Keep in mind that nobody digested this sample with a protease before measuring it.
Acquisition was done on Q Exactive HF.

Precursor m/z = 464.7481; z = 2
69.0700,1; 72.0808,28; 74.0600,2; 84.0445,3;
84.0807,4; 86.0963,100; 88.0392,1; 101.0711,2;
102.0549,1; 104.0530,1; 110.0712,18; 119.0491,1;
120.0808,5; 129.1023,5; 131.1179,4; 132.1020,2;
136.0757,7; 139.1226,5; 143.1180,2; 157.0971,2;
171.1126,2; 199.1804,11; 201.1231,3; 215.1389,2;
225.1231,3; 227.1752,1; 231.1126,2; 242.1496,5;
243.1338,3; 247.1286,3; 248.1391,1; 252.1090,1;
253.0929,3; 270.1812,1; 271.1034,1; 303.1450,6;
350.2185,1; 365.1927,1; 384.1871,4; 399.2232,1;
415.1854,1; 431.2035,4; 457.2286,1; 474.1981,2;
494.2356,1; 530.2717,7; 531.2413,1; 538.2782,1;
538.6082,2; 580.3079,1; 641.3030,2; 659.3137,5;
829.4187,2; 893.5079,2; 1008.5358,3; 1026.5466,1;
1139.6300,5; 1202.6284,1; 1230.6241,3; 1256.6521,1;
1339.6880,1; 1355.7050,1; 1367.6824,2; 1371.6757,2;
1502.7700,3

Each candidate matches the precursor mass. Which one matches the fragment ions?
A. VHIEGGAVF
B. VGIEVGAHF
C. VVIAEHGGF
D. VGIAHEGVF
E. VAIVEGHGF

B, VGIEVGAHF. A count of matched b and y ions gives 2 for A, 8 for B, 1 for C, 4 for D and 2 for E.

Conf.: probable, 95%
Explained peaks: 86.10 Imm-L/I; 72.08 Imm-V; 110.07 Imm-H; 530.27 y5+; 303.15 y2+; 120.08 Imm-F; 129.10 a2+; 659.31 y6+; 431.20 y4+; 84.04 Imm-E-H2O; 243.13 int. IE; 225.12 int. IE-H2O; 215.14 int. IE-CO; 641.30 y6-H2O+; 829.42 y8+; 157.10 b2+; 143.12 int. GI-CO; 171.11 int. GI; 365.19 int. VGAH; 399.22 b4+; 102.05 Imm-E; 270.18 b3+
Likely co-fragmented peptide: LLQFTDKRFQPVHDL (4+), giving 132.10 y1+; 227.18 b2+; 247.13 y2+; 384.19 y3+; 580.31 y5+; 1139.63 y9+; 1355.71 y11+; 1502.77 y12+